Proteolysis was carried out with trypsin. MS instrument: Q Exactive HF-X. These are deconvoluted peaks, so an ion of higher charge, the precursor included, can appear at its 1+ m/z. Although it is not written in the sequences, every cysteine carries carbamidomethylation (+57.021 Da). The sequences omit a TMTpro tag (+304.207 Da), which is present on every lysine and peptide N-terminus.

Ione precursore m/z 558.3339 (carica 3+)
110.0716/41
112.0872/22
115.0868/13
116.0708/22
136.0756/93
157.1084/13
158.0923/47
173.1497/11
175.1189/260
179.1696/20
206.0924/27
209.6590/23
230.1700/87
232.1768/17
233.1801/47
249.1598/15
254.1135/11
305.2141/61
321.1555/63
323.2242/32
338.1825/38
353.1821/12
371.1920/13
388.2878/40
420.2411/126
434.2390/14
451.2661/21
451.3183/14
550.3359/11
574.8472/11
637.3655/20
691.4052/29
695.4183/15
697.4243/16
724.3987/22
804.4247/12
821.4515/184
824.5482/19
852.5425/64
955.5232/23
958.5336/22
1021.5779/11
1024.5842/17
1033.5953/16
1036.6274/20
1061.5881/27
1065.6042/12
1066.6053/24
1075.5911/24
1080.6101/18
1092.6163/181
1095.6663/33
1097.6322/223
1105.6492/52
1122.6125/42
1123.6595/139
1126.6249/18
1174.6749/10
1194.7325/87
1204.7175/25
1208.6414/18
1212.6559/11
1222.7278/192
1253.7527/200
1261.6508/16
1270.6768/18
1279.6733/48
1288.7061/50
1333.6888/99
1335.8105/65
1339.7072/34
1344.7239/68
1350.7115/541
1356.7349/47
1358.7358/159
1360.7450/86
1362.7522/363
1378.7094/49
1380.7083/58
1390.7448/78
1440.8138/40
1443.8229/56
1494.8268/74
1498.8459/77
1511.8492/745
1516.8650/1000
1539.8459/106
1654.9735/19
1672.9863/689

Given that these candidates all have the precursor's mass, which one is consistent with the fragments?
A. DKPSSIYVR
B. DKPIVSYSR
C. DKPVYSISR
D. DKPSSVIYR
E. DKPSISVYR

D (DKPSSVIYR).

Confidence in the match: 99%
Annotated peaks: 112.09 [imm. R-NH3] | 136.08 [imm. Y] | 157.11 [y1-H2O] | 158.09 [y1-NH3] | 175.12 [y1] | 305.21 [cleaved tag] | 321.16 [y2-NH3] | 338.18 [y2] | 371.19 [internal PSSV] | 420.24 [b1] | 434.24 [y3-NH3] | 451.27 [y3] | 550.34 [y4] | 637.37 [y5] | 724.40 [y6] | 804.42 [y7-NH3] | 821.45 [y7] | 824.55 [a2] | 852.54 [b2] | 1036.63 [b4] | 1095.67 [a5] | 1105.65 [b5-H2O] | 1123.66 [b5] | 1194.73 [a6] | 1204.72 [b6-H2O] | 1222.73 [b6] | 1253.75 [y8] | 1335.81 [b7] | 1672.99 [parent]